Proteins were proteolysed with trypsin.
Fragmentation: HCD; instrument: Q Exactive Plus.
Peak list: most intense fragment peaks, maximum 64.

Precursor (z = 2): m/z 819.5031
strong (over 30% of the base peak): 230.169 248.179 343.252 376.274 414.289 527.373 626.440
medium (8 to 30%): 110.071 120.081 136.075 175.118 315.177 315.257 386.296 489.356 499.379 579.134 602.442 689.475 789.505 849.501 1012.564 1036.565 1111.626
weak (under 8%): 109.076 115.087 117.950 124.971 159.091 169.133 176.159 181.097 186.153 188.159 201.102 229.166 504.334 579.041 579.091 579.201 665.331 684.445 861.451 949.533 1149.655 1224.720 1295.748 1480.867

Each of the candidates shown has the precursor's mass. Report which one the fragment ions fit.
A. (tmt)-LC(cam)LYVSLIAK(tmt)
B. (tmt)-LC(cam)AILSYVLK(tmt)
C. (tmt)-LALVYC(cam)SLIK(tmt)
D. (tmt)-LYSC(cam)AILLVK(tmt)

C
A count of matched b and y ions gives 3 for A, 5 for B, 17 for C and 3 for D.

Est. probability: 99%
Fragment matches:
immonium Y 136.075
intact tag 230.169
a1 315.257
b1 343.252
y1 376.274
a2 386.296
b2 414.289
y2 489.356
a3 499.379
b3 527.373
y3 602.442
b4 626.440
y4 689.475
b5 789.505
y5 849.501
b6 949.533
y6 1012.564
b7 1036.565
y7 1111.626
b8 1149.655
y8 1224.720
y9 1295.748